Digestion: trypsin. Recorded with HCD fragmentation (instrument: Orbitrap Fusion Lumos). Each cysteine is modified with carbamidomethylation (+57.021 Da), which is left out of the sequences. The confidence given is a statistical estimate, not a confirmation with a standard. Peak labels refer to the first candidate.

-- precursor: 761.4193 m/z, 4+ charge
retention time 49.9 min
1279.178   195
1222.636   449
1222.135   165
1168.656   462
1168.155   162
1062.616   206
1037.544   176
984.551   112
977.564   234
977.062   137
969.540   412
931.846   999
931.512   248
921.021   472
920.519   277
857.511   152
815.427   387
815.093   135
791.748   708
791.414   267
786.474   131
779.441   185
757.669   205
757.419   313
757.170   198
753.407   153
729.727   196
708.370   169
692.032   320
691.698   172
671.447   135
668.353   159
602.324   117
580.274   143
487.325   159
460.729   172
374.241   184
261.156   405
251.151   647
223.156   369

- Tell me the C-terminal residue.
  Lysine (K).

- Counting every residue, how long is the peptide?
  Residue count: 28.

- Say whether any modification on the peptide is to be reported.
  The answer is no.

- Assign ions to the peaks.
  261.156 y2 | 374.241 y3 | 487.325 y4 | 671.447 y6 | 786.474 y7 | 857.511 y8 | 920.519 y17++ | 977.062 y18++ | 1168.155 y22++ | 931.512 y26+++ | 251.151 b2 | 580.274 b5 | 708.370 b6 | 460.729 b8++ | 602.324 b11++ | 691.698 b19+++ | 791.414 b22+++ | 1222.135 b23++ | 815.093 b23+++ | 223.156 a2 | 757.170 p-NH3++++ | 692.032 b19+++ isotope | 757.419 p-NH3++++ isotope | 757.669 p-NH3++++ 2nd isotope | 791.748 b22+++ isotope | 815.427 b23+++ isotope | 921.021 y17++ isotope | 977.564 y18++ isotope | 1222.636 b23++ isotope

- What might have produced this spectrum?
  HLAEEKPDGLINEATRQVALADAILINK - 0.99

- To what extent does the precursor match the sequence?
  The theoretical m/z is 761.4200, which gives an error of -0.9 ppm.